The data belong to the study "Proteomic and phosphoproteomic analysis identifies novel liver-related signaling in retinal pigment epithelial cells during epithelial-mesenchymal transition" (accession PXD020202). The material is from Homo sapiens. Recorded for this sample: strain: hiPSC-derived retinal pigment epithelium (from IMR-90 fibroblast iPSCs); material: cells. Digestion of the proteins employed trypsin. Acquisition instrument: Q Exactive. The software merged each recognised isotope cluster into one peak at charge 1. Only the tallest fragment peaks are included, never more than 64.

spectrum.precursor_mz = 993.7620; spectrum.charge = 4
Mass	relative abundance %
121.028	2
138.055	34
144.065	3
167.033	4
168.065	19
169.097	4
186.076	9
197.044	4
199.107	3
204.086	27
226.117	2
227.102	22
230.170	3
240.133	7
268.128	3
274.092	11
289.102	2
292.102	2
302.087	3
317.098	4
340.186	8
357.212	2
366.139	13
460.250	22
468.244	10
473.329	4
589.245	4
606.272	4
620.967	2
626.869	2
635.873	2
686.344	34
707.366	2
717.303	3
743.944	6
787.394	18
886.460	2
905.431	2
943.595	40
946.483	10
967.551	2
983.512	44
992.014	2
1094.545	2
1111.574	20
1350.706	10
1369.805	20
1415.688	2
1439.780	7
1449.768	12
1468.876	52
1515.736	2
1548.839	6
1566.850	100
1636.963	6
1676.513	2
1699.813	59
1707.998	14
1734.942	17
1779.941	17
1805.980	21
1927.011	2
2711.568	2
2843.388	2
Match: [+229.1629]-SSVK[+229.1629]T[+79.9663]PETVVPAAPELQPSTSTDQPVTPEPTSR, likely, 65%; or [+229.1629]-SS[+79.9663]VK[+229.1629]TPETVVPAAPELQPSTSTDQPVTPEPTSR, unlikely, 15%; or [+229.1629]-S[+79.9663]SVK[+229.1629]TPETVVPAAPELQPSTSTDQPVTPEPTSR, unlikely, 5%
The fragments leave the site open.
Precursor neutral mass: 3971.019 Da
Fragment ions for the first candidate: 460.250 is y4, 686.344 is y6, 787.394 is y7, 886.460 is y8, 983.512 is y9, 1111.574 is y10, 1515.736 is y14, 1699.813 is y16, 1566.850 is b10, 1734.942 is b12, 1805.980 is b13, 1094.545 is y10-17, 905.431 is y17-18(2+), 943.595 is b5-98, 1350.706 is b8-18, 635.873 is b8-98(2+), 1369.805 is b9-98, 1449.768 is b9-18, 1468.876 is b10-98, 1548.839 is b10-18, 1636.963 is b12-98, 1707.998 is b13-98, 967.551 is b15-98(2+), 169.097 is int. PA, 199.107 is int. TP, 226.117 is int. QP, 227.102 is int. PE, 240.133 is int. PAA, 340.186 is int. PEL, 468.244 is int. PELQ, 589.245 is int. PSTSTD, 230.170 is intact tag